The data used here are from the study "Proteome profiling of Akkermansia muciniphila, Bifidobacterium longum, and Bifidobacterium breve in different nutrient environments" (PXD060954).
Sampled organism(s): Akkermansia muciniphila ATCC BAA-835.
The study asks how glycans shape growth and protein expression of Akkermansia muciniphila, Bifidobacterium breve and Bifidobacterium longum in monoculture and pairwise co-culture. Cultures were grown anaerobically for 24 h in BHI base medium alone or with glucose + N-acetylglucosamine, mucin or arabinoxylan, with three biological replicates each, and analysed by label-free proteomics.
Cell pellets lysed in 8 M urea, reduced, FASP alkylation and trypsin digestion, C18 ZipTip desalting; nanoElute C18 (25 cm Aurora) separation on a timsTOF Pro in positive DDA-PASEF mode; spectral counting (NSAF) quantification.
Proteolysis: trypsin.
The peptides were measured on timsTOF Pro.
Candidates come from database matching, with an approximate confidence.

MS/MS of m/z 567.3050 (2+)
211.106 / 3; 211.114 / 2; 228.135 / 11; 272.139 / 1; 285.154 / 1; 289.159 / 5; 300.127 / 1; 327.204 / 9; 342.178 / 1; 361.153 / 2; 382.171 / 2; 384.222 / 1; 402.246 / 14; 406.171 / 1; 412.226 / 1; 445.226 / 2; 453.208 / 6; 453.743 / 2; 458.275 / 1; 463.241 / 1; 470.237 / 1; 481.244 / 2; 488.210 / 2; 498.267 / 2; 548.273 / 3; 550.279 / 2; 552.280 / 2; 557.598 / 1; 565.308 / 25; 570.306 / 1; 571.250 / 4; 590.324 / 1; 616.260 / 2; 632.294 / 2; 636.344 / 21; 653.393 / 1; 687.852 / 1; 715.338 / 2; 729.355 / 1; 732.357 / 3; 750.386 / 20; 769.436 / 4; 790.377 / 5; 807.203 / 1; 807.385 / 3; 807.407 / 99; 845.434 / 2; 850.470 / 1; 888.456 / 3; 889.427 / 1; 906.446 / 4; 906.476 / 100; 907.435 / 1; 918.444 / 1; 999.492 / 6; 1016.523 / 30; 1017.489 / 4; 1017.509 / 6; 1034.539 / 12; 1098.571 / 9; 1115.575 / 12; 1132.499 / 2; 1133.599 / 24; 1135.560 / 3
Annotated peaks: 289.159 is y2, 402.246 is y3, 565.308 is y4, 636.344 is y5, 750.386 is y6, 807.407 is y7, 906.476 is y8, 453.743 is y8²⁺, 1034.539 is y9, 228.135 is b2, 327.204 is b3, 384.222 is b4, 498.267 is b5, 732.357 is b7, 272.139 is y2-NH3, 548.273 is y4-NH3, 790.377 is y7-NH3, 445.226 is y8-NH3²⁺, 1017.509 is y9-NH3, 211.106 is b2-NH3, 481.244 is b5-NH3, 552.280 is b6-NH3, 715.338 is b7-NH3, 1133.599 is p, 285.154 is internal QVG, 342.178 is internal VGNA, 406.171 is internal GNAY
Candidate sequences:
1) VQVGNAYINR | 0.99
PTMs: none | Cleavages seen: 8 of 9 | Protein: L-glutamate gamma-semialdehyde dehydrogenase (Amuc_2066, B2UPA5) | Location: 940-949 | Taxon: Akkermansia muciniphila | Neutral mass: 1132.595 Da